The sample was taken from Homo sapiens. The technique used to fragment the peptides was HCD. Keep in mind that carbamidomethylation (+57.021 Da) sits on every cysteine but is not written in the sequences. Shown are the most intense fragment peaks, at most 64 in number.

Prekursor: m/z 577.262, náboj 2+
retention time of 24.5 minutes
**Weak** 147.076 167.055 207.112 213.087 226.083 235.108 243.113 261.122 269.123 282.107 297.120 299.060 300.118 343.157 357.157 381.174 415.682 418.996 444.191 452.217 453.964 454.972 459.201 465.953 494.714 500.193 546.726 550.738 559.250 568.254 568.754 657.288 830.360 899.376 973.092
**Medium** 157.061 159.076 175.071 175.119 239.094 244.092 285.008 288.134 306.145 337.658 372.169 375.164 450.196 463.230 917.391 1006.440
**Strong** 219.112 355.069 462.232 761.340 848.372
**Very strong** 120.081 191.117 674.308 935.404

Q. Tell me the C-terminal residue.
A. R = arginine.

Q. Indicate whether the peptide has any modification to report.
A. None to report.

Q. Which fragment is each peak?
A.
| m/z | ion |
|---|---|
| 175.119 | y1 |
| 462.232 | y4 |
| 674.308 | y6 |
| 337.658 | y6 2+ |
| 761.340 | y7 |
| 381.174 | y7 2+ |
| 848.372 | y8 |
| 935.404 | y9 |
| 1006.440 | y10 |
| 219.112 | b2 |
| 306.145 | b3 |
| 657.288 | y6-NH3 |
| 372.169 | y7-H2O 2+ |
| 830.360 | y8-H2O |
| 415.682 | y8-H2O 2+ |
| 917.391 | y9-H2O |
| 459.201 | y9-H2O 2+ |
| 494.714 | y10-H2O 2+ |
| 288.134 | b3-H2O |
| 375.164 | b4-H2O |
| 559.250 | b6-H2O |
| 191.117 | a2 |
| 568.254 | parent-H2O 2+ |
| 147.076 | SS-CO internal |
| 157.061 | SS-H2O internal |
| 159.076 | AS internal |
| 175.071 | SS internal |
| 213.087 | PD internal |
| 282.107 | SPD-H2O internal |
| 300.118 | SPD internal |
| 120.081 | immonium F |
| 568.754 | parent-H2O 2+ isotope |

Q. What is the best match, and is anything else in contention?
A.
#1 FASSSPDSAER	firm, 99%

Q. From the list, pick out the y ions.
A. y1, y4, y6, y7, y8, y9 and y10.